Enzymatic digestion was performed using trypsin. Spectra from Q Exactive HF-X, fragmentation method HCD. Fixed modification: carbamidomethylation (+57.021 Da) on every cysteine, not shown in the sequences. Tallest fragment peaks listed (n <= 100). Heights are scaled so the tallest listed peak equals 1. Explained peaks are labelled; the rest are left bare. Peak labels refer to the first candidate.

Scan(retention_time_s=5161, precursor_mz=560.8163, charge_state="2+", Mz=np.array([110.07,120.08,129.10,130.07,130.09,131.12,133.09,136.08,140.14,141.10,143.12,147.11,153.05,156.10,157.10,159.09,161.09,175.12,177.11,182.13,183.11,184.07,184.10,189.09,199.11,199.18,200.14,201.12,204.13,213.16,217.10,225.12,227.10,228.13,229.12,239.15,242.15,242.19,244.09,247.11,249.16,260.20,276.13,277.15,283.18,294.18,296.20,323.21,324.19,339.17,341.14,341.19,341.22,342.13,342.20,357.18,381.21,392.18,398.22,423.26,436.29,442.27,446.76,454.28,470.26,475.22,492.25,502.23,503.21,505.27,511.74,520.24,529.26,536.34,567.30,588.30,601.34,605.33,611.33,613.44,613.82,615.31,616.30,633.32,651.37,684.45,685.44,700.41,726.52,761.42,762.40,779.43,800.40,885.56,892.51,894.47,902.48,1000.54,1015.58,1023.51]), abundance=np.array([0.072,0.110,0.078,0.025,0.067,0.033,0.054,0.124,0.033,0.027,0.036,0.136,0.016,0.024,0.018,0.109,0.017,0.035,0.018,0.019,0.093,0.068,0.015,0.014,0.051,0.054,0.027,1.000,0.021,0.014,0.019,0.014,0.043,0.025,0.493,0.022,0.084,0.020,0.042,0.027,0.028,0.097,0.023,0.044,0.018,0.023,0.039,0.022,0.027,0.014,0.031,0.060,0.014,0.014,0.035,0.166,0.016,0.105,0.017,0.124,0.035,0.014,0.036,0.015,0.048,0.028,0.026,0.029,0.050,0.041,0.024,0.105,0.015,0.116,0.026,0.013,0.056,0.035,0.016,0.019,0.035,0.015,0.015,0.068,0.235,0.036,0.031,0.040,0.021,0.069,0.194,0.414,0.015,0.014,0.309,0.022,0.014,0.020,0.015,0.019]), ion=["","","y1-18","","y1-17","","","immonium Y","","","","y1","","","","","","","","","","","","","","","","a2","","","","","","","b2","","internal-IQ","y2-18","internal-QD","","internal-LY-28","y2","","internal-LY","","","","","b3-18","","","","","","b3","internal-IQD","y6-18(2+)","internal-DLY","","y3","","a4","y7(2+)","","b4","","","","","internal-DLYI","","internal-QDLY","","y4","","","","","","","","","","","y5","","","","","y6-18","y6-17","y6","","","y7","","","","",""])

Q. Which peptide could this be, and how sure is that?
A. DLIQDLYIK - 99%